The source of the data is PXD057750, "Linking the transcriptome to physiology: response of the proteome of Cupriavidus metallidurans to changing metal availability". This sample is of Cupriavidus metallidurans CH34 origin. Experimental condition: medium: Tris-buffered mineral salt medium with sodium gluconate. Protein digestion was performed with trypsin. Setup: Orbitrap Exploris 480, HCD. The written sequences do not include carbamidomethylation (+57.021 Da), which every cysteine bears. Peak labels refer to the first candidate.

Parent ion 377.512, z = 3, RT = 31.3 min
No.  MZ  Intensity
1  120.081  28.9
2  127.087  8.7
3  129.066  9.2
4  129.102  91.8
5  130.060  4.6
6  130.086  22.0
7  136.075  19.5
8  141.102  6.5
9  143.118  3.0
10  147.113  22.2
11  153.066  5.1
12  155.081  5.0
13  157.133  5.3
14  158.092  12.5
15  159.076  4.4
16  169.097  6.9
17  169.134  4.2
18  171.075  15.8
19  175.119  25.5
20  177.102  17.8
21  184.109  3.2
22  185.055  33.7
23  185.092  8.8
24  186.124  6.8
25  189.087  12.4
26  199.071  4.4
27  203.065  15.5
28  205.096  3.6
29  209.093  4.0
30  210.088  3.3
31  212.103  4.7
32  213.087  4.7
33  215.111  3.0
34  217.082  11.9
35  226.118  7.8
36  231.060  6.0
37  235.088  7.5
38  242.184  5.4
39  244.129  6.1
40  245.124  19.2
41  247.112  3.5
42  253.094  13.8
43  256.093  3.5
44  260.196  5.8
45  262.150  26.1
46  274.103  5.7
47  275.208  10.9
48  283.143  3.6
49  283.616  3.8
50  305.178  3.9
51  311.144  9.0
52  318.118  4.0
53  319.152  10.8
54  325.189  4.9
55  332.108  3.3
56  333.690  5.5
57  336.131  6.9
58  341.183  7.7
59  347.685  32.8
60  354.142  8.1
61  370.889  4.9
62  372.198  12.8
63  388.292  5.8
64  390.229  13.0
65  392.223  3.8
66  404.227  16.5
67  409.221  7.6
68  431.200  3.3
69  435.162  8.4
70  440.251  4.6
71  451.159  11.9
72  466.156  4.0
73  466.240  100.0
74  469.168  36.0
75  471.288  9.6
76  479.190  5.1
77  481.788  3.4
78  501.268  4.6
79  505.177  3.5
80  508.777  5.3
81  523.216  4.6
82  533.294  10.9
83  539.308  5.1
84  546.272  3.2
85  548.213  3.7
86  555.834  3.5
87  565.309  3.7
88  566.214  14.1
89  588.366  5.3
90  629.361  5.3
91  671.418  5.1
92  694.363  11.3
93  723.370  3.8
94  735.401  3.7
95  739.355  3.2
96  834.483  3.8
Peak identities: {"120.081": "imm(F)", "158.092": "y1-17", "175.119": "y1", "189.087": "a2", "199.071": "b2-18", "217.082": "b2", "235.088": "b4^2", "245.124": "y2-17", "262.150": "y2", "283.616": "b5^2", "336.131": "b3-18", "354.142": "b3", "409.221": "y3", "451.159": "b4-18", "466.240": "y4", "469.168": "b4", "548.213": "b5-18", "565.309": "y5", "566.214": "b5"}
Top candidate: DTHDPVGFSR (very strong, 99%)
Molecular formula: C48H71N15O17; Monoisotopic mass: 1129.5152 Da; Bond coverage: 8 of 9; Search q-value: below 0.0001; From protein: Acyl-CoA dehydrogenase-like protein (Rmet_4575, Q1LEI9); Residues: 34-43; Neutral mass: 1129.514 Da; Order not shown by the fragments: D1-T2